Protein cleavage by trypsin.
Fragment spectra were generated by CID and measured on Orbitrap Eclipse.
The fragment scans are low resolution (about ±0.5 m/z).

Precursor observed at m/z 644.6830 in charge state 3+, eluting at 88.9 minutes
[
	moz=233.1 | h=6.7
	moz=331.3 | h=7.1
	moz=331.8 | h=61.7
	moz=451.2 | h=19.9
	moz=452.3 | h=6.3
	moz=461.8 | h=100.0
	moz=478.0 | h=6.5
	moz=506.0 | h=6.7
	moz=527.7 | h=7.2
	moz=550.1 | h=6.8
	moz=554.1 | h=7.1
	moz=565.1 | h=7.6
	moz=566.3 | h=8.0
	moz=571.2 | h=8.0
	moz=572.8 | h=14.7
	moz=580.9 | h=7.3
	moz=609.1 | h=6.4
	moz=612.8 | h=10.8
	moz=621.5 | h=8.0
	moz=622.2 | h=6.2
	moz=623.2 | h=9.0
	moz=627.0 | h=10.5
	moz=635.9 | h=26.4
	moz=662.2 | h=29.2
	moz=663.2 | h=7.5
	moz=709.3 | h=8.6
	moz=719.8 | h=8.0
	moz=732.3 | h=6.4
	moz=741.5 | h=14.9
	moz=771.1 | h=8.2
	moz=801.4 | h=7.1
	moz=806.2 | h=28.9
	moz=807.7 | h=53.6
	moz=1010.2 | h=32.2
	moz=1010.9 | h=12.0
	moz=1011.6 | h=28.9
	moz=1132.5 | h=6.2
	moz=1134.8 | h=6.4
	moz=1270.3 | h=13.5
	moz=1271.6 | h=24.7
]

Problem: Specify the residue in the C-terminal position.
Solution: Lysine, symbol K.

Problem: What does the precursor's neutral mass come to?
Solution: Take the m/z, subtract 1.00728, multiply what remains by 3, and you get 1931.027 Da.

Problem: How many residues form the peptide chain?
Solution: It has 11 residues.

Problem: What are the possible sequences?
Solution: [TMTpro]-YINGEEPYPNK[TMTpro]
Probability correct: 99%
Close rivals: none

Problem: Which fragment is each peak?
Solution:
* 331.8 = y3^2+
* 451.2 = y1
* 452.3 = y1 13C
* 461.8 = y5^2+
* 554.1 = b7^2+
* 565.1 = y2
* 627.0 = b8-H2O^2+ or b8-NH3^2+
* 635.9 = b8^2+
* 662.2 = y3
* 663.2 = y3 13C
* 732.3 = b10-H2O^2+
* 741.5 = b10^2+
* 1010.2 = b6
* 1270.3 = b8

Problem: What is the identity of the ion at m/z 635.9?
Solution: At m/z 635.9 the ion is b8^2+, which denotes the first 8 residues (YINGEEPY), charge 2+.